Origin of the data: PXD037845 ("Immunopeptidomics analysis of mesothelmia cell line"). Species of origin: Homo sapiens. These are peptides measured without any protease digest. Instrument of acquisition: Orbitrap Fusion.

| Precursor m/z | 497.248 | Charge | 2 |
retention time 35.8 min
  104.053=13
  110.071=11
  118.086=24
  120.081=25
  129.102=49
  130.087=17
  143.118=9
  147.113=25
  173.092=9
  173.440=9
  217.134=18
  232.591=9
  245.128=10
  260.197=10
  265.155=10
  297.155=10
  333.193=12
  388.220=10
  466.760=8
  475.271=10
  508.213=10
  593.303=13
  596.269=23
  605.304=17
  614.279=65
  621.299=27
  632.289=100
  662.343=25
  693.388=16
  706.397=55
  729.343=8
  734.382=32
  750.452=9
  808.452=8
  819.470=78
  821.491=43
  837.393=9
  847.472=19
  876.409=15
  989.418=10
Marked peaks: y1 +V at 118.086; y2 +F at 265.155; b6 at 632.289; b7 +P at 729.343; b8 +F at 876.409; b6-H2O at 614.279; immonium F at 120.081
Match: KEAESSPFV (very likely)
Explained intensity: 28%
Bond coverage: 3 of 8
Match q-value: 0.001
Source protein: Endoplasmin (HSP90B1, P14625)
Neutral mass: 992.481 Da